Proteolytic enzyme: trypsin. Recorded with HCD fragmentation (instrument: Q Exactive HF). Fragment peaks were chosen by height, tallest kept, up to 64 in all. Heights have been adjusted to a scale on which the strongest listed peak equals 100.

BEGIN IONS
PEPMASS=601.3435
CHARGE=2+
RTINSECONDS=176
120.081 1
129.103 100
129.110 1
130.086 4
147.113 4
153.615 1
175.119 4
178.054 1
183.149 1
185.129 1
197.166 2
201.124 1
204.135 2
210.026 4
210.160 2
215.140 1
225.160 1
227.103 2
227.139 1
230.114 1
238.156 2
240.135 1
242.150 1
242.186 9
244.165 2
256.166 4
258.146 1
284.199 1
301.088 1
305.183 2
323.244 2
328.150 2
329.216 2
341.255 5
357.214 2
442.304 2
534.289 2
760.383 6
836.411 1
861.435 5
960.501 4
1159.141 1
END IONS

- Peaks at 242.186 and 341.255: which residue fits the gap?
  The match is valine (V): gap 99.069, residue mass 99.068.

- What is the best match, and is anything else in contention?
  LKVTPETQTGK
Estimated confidence: very high

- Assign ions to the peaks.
  - y1, 147.113
- y2, 204.135
- y3, 305.183
- y5, 534.289
- y7, 760.383
- y8, 861.435
- y9, 960.501
- b2, 242.186
- b3, 341.255
- b4, 442.304
- y1-H2O, 129.103
- y1-NH3, 130.086
- b2-NH3, 225.160
- b3-H2O, 323.244
- internal TPE, 328.150
- internal KVT, 329.216

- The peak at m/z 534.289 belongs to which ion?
  Peak at m/z 534.289, assigned y5: the last 5 residues (TQTGK), charge 1+.

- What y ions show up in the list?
  y1, y2, y3, y5, y7, y8 and y9.

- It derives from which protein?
  Chaperone protein DnaJ (dnaJ, A0A6S4TKZ5, Aeromonas caviae), residues 293 to 303 (shared; other genes: 2).